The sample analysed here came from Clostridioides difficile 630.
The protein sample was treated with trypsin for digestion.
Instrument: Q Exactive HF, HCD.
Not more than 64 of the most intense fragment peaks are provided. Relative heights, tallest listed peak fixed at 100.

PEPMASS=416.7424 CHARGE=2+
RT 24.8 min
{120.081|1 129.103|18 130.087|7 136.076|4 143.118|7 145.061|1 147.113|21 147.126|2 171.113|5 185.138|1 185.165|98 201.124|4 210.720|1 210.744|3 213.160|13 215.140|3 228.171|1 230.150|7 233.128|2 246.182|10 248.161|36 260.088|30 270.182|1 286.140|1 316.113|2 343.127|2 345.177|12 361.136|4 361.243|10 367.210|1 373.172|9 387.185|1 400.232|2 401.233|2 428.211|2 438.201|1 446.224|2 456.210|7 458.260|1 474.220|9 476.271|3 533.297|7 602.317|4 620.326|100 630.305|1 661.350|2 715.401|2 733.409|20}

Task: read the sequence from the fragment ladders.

The precursor at m/z 416.7424, charge 2+, has a neutral mass of 831.470 Da.

The y series is read from the C-terminus and starts from water plus a proton (19.018):
y1 147.113: +128.095 = K
y2 248.161: +101.048 = T
y3 361.243: +113.082 = L/I
y4 476.271: +115.028 = D
y5 533.297: +57.026 = G
y6 620.326: +87.029 = S
y7 733.409: +113.083 = L/I
From: last y ion; to: whole peptide (MH+); difference: 99.07 = V

The sequence assigned to this spectrum is VISGDITK, and its computed mass is 831.470 Da. The mass differences alone cannot distinguish L from I.

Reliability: 99%
Assignments: 129.103 y1-H2O, 130.087 y1-NH3, 145.061 internal-SG, 147.113 y1, 185.165 a2, 201.124 internal-IS, 213.160 b2, 215.140 internal-IT, 230.150 y2-H2O, 248.161 y2, 260.088 internal-SGD, 286.140 internal-GDI, 361.243 y3, 367.210 y7 2+, 373.172 internal-ISGD, 387.185 internal-GDIT, 458.260 y4-H2O, 476.271 y4, 533.297 y5, 602.317 y6-H2O, 620.326 y6, 715.401 y7-H2O, 733.409 y7